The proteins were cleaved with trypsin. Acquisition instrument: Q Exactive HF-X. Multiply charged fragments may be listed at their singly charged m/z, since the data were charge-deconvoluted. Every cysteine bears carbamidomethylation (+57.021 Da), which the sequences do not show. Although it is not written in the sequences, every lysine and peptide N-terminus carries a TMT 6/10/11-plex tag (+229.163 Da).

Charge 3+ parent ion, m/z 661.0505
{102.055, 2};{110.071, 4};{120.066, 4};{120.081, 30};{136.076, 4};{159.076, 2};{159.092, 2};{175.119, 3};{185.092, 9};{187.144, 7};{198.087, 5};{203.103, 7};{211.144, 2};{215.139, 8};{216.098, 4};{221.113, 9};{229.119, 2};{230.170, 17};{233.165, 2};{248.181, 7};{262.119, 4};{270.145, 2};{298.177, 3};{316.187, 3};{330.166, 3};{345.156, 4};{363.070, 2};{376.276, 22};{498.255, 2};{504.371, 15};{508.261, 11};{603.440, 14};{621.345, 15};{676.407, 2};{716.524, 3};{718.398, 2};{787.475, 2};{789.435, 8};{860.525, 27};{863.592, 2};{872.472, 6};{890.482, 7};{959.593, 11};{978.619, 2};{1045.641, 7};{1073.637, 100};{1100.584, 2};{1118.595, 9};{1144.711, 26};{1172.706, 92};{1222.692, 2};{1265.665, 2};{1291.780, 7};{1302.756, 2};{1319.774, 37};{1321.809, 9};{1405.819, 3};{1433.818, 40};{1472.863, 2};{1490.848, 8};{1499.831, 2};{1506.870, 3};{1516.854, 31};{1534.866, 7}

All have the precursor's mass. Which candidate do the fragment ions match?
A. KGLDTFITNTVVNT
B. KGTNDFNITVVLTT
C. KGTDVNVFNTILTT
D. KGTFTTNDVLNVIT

Selected: C, KGTDVNVFNTILTT.

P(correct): 0.99
Peak labels: [(120.07, "y1"), (221.11, "y2"), (860.53, "b4"), (959.59, "b5"), (1073.64, "b6"), (1172.71, "b7"), (1319.77, "b8"), (1433.82, "b9"), (1534.87, "b10"), (102.06, "y1-H2O"), (203.10, "y2-H2O"), (316.19, "y3-H2O"), (1302.76, "b8-NH3"), (1516.85, "b10-H2O"), (1045.64, "a6"), (1144.71, "a7"), (1291.78, "a8"), (1405.82, "a9"), (1506.87, "a10"), (159.08, "int(GT)"), (187.14, "int(TI-CO)"), (198.09, "int(NT-H2O)"), (215.14, "int(TI)"), (216.10, "int(NT)"), (262.12, "int(FN)"), (120.08, "immonium F"), (230.17, "intact tag")]